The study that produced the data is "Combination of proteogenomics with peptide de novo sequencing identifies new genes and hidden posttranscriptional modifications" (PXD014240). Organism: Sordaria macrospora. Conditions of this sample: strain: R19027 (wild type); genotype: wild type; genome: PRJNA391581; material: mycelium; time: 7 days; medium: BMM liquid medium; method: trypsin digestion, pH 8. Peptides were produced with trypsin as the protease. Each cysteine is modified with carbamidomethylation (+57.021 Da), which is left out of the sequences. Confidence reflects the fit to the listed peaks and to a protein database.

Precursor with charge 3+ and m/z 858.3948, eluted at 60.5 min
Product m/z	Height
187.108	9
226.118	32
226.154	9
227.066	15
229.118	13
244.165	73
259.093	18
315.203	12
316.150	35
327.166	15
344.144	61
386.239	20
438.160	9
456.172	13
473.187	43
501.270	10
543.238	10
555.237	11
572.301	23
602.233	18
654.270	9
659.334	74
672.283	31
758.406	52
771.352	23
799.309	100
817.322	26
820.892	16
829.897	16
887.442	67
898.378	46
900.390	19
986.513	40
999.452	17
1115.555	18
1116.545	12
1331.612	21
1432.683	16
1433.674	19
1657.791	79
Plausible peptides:
1. (ac)-SDVEENTVPQTSEEVEVSADAAPK | very high
Mods: acetylation on the N-terminus | Elemental formula: C106H169N27O47 | Source protein: 40S ribosomal protein S12 (SMACR_02194, A0A8S8ZUY9) | Protein positions: 2-25 | Order not shown by the fragments: S1-V3, N6-T7, P9-Q10, T11-E13, P23-K24
Labelled peaks:
m/z 799.309: b_7-H2O
m/z 1657.791: y_16
m/z 659.334: y_7
m/z 244.165: y_2
m/z 887.442: y_9
m/z 344.144: b_3
m/z 758.406: y_8
m/z 898.378: b_8-H2O
m/z 473.187: b_4
m/z 986.513: y_10
m/z 316.150: a_3
m/z 226.118: int. PQ
m/z 672.283: int. PQTSEE
m/z 817.322: b_7
m/z 572.301: y_6
m/z 386.239: y_4
m/z 602.233: b_5
m/z 259.093: int. EE
m/z 1115.555: y_11
m/z 820.892: y_16-NH3 2+
m/z 1432.683: y_14
m/z 327.166: int. PQT
m/z 227.066: b_2-H2O
m/z 229.118: int. VE
m/z 315.203: y_3
m/z 501.270: y_5
m/z 543.238: int. PQTSE
m/z 187.108: int. VS
m/z 226.154: y_2-H2O